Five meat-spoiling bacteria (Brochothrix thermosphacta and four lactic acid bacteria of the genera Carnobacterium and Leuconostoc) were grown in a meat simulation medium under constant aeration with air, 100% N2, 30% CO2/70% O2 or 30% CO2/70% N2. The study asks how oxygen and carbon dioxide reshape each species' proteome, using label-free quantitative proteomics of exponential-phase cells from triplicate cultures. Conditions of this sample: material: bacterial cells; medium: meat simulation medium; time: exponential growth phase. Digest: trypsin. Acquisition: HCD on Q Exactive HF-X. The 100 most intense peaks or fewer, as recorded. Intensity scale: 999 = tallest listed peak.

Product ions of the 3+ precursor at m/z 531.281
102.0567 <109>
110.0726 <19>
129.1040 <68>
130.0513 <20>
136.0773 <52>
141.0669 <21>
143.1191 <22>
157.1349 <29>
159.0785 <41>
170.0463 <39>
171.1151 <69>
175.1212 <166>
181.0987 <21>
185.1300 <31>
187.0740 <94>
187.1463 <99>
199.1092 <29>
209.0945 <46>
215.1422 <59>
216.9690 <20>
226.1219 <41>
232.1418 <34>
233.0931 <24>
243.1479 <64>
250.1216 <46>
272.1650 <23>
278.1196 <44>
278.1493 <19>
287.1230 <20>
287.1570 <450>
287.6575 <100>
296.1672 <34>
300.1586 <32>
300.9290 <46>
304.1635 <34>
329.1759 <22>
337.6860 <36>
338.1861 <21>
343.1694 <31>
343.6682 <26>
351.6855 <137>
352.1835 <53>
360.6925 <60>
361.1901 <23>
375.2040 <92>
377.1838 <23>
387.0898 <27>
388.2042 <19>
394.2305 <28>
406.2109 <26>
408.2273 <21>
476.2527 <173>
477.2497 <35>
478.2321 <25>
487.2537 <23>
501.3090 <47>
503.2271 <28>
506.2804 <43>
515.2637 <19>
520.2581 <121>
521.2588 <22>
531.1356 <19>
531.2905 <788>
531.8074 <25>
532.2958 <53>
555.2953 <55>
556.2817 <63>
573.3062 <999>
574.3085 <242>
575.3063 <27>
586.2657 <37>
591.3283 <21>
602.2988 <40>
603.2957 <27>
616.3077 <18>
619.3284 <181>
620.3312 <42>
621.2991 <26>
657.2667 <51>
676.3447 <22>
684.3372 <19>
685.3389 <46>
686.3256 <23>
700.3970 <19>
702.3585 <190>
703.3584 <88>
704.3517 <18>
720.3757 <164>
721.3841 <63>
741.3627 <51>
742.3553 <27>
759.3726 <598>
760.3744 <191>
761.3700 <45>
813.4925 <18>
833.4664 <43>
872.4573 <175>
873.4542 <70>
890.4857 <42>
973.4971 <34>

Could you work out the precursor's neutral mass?
Take the m/z, subtract 1.00728, multiply what remains by 3, and you get 1590.821 Da.

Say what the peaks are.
{"175.1212": "y1+", "304.1635": "y2+", "375.2040": "y3+", "476.2527": "y4+", "573.3062": "y5+", "287.1570": "y5++", "759.3726": "y7+", "872.4573": "y8+", "973.4971": "y9+", "487.2537": "y9++", "243.1479": "b2+", "406.2109": "b3+", "520.2581": "b4+", "619.3284": "b5+", "720.3757": "b6+", "360.6925": "b6++", "833.4664": "b7+", "890.4857": "b8+", "555.2953": "y5-H2O+", "556.2817": "y5-NH3+", "278.1493": "y5-H2O++", "684.3372": "y6-H2O+", "343.1694": "y6-NH3++", "741.3627": "y7-H2O+", "226.1219": "b2-NH3+", "388.2042": "b3-H2O+", "503.2271": "b4-NH3+", "602.2988": "b5-NH3+", "702.3585": "b6-H2O+", "351.6855": "b6-H2O++", "408.2273": "b7-H2O++", "591.3283": "a5+", "143.1191": "int. IG-CO", "159.0785": "int. GE-CO", "171.1151": "int. IG", "181.0987": "int. PT-H2O", "187.0740": "int. GE", "187.1463": "int. TI-CO", "199.1092": "int. PT", "215.1422": "int. TI", "250.1216": "int. YN-CO", "272.1650": "int. TIG", "278.1196": "int. YN", "300.1586": "int. IGE", "377.1838": "int. YNV", "478.2321": "int. YNVT", "102.0567": "imm. E", "136.0773": "imm. Y", "287.6575": "y5++ M+1", "343.6682": "y6-NH3++ M+1", "352.1835": "b6-H2O++ M+1", "521.2588": "b4+ M+1", "574.3085": "y5+ M+1", "575.3063": "y5+ M+2", "620.3312": "b5+ M+1", "703.3584": "b6-H2O+ M+1", "721.3841": "b6+ M+1", "760.3744": "y7+ M+1", "873.4542": "y8+ M+1"}

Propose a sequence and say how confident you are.
NKYNVTIGEPTAER (0.99)

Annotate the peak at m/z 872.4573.
That peak, m/z 872.4573, is y8+: the last 8 residues (IGEPTAER), charge 1+.

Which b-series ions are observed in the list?
b2, b3, b4, b5, b6, b7 and b8.

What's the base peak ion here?
You are looking at y5+ at m/z 573.3062, which corresponds to the last 5 residues (PTAER), charge 1+.

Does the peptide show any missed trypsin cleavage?
Missed cleavage count: 1; located after K2.